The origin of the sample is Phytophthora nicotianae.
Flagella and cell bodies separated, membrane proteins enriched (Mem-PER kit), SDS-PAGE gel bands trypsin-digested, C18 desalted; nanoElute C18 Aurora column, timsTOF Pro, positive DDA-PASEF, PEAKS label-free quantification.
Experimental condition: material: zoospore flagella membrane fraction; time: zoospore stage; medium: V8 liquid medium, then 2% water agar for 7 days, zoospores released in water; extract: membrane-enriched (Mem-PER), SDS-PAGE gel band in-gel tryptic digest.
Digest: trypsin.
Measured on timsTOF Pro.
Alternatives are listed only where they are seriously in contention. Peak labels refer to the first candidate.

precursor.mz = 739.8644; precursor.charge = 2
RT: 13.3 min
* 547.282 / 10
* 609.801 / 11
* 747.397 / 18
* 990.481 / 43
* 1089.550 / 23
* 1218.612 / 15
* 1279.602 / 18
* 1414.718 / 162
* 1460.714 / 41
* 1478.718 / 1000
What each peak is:
y4	547.282
y6 +SL	747.397
y8 +DQ	990.481
y9 +V	1089.550
y10^2 +E	609.801
parent	1478.718
Suggested sequence: M(ox)IEVDQSLKEDR
Probability correct: 90%
Modified residues: oxidation on M1
Chemical formula: C60H103N17O24S
Theoretical neutral mass: 1477.7083 Da
Explained intensity: 82%
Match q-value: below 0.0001
Measured neutral mass: 1477.714 Da